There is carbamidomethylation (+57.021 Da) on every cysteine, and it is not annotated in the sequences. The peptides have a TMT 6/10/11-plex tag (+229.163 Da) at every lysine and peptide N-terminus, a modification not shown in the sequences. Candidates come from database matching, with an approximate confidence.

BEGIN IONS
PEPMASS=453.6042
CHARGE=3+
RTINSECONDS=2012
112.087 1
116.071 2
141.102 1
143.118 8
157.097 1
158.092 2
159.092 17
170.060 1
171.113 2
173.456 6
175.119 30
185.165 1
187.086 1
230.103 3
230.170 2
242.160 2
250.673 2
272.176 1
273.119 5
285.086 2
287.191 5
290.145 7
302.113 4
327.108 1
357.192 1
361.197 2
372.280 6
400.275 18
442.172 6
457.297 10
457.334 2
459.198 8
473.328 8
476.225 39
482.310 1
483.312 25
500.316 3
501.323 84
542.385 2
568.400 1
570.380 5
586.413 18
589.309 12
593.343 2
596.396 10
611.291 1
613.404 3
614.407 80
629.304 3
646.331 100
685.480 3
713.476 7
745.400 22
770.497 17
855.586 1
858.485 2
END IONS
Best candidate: GLTLVGLWDR
Conf.: 0.99
Chemical formula: C60[13C]4H104N15[15N]O16; Cleavages seen: 9 of 9; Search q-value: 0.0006; Source protein: Nuclear pore membrane glycoprotein 210-like (NUP210L, Q5VU65); Neutral mass: 1357.791 Da; Residues whose order the peaks leave open: none
Ion assignments:
mz,ion
175.119,y1 +R
290.145,y2 +D
476.225,y3 +W
589.309,y4 +L
646.331,y5 +G
745.400,y6 +V
858.485,y7 +L
287.191,b1 +G
400.275,b2 +L
501.323,b3 +T
614.407,b4 +L
713.476,b5 +V
770.497,b6 +G
158.092,y1-NH3
273.119,y2-NH3
459.198,y3-NH3
230.103,y3-NH3²⁺
629.304,y5-NH3
483.312,b3-H2O
596.396,b4-H2O
372.280,a2
473.328,a3
586.413,a4
685.480,a5
143.118,GL-CO internal
157.097,VG internal
171.113,GL internal
302.113,WD internal
357.192,GLW internal
112.087,Imm-R-NH3
159.092,Imm-W
230.170,intact tag

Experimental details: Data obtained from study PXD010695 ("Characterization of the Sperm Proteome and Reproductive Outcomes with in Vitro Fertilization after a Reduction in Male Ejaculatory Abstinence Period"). Sampled organism(s): Homo sapiens. Proteolysis was carried out with trypsin. Tandem mass spectra were obtained on Orbitrap Fusion by means of HCD fragmentation.